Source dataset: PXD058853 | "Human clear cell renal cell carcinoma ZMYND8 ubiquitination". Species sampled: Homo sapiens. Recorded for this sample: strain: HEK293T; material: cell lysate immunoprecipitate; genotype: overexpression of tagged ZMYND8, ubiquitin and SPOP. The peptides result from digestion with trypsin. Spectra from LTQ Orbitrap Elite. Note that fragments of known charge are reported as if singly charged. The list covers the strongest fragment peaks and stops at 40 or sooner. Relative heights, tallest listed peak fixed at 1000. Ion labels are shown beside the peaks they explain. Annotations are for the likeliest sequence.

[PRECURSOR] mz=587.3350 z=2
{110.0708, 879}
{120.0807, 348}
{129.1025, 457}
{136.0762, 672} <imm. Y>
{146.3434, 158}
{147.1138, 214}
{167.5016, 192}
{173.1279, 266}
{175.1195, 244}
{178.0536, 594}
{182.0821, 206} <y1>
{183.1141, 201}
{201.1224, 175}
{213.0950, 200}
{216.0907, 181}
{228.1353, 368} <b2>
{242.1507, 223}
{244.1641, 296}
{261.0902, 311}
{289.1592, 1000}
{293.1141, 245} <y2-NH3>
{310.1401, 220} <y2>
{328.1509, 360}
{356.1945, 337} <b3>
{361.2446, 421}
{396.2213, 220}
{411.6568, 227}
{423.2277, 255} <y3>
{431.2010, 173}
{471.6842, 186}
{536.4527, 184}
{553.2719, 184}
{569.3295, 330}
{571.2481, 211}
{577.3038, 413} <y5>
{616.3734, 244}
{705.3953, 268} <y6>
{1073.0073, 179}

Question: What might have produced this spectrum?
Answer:
1) LNQLKPGLQY | 99%

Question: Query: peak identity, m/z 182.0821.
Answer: Peak at m/z 182.0821, assigned y1: the last residue (Y), charge 1+.